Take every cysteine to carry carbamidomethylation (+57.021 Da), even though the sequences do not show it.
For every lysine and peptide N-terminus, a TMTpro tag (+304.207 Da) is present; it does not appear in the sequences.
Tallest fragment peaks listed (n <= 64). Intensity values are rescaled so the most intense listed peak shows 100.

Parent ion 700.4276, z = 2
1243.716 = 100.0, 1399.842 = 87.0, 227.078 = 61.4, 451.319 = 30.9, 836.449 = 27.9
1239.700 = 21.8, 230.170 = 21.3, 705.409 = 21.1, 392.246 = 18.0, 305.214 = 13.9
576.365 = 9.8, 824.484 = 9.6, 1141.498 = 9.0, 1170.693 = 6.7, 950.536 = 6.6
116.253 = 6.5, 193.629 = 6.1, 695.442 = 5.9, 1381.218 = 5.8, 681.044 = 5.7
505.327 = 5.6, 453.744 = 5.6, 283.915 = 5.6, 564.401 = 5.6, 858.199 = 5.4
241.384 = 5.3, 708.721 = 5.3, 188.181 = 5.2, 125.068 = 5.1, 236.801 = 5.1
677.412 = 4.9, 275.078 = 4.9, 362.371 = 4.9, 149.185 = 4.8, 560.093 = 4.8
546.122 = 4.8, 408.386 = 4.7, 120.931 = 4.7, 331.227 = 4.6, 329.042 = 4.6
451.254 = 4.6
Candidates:
1) SLAEMIK (0.99)
PTMs: only the fixed ones; Theoretical neutral mass: 1398.8402 Da; Mass error: +0.3 ppm; Matched intensity: 41%; Bonds covered: 6 of 6; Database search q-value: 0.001; Precursor neutral mass: 1398.841 Da; Residues whose order the peaks leave open: none
Interpreted peaks:
m/z 451.32: y1
m/z 564.40: y2
m/z 695.44: y3
m/z 824.48: y4
m/z 392.25: b1
m/z 505.33: b2
m/z 576.37: b3
m/z 705.41: b4
m/z 836.45: b5
m/z 677.41: a4
m/z 1399.84: parent
m/z 305.21: intact tag

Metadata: The protein sample was treated with trypsin for digestion. These spectra were measured on Orbitrap Exploris 480. Fragments with a clear isotope pattern were recalculated as singly charged ions.